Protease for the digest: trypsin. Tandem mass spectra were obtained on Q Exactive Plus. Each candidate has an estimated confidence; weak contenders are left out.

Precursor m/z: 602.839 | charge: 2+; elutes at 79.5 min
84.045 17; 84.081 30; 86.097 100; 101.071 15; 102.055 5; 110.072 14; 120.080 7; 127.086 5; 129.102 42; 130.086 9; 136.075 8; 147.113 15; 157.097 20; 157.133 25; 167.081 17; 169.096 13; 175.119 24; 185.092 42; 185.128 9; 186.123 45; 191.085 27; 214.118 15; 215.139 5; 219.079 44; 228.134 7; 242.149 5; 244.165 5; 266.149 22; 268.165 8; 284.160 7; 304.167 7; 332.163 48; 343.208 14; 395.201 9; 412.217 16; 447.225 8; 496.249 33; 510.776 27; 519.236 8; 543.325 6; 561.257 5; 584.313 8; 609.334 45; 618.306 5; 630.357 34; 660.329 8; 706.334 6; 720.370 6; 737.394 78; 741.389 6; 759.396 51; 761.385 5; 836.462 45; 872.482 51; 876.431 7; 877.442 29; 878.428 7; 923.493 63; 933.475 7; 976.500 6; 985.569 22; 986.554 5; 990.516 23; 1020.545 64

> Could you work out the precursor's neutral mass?
Neutral mass = 2 × (m/z − 1.00728) = 1203.663 Da.

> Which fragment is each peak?
175.12 -> y1 +R | 395.20 -> y3 +GY | 496.25 -> y4 +T | 609.33 -> y5 +L | 737.39 -> y6 +Q | 836.46 -> y7 +V | 923.49 -> y8 +S | 1020.55 -> y9 +P | 510.78 -> y9^2 | 185.13 -> b2 +IA | 720.37 -> y6-NH3 | 157.13 -> a2 | 266.15 -> int(PSV-H2O) | 284.16 -> int(PSV) | 412.22 -> int(PSVQ) | 84.05 -> immonium Q-NH3 | 86.10 -> immonium L/I | 101.07 -> immonium Q | 136.08 -> immonium Y

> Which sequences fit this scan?
1. IAPSVQLTGYR: 0.99

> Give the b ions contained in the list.
b2.

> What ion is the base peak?
m/z 86.097 represents immonium L/I, namely the immonium ion of leucine or isoleucine.